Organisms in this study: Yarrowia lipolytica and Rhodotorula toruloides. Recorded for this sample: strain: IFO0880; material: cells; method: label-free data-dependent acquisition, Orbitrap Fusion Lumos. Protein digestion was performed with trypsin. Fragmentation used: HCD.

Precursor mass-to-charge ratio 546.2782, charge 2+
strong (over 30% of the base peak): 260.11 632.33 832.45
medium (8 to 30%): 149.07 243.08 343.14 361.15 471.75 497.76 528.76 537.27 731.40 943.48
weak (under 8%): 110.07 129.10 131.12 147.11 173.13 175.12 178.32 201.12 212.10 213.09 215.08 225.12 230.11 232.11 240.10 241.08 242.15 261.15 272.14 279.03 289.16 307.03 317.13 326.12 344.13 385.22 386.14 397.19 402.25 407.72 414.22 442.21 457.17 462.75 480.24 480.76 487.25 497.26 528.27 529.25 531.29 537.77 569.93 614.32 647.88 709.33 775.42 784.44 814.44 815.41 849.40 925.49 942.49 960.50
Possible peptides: {"MQTVTELNR": 0.99}
Modified residues: none
Elemental formula: C44H78N14O16S
Precursor mass error: -2.1 ppm
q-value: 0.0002
Peak assignments: 173.13: internal TV-CO; 175.12: y(1); 201.12: internal TV; 212.10: internal QT-H2O; 230.11: internal QT; 232.11: a(2); 243.08: b(2)-NH3; 260.11: b(2); 272.14: y(2)-NH3; 289.16: y(2); 343.14: b(3)-H2O; 344.13: b(3)-NH3; 361.15: b(3); 385.22: y(3)-NH3; 402.25: y(3); 407.72: y(7)-H2O 2+; 442.21: b(4)-H2O; 471.75: y(8)-H2O 2+; 480.76: y(8) 2+; 531.29: y(4); 537.27: prec-H2O 2+; 537.77: prec-NH3 2+; 632.33: y(5); 731.40: y(6); 814.44: y(7)-H2O; 832.45: y(7); 942.49: y(8)-H2O; 943.48: y(8)-NH3; 960.50: y(8)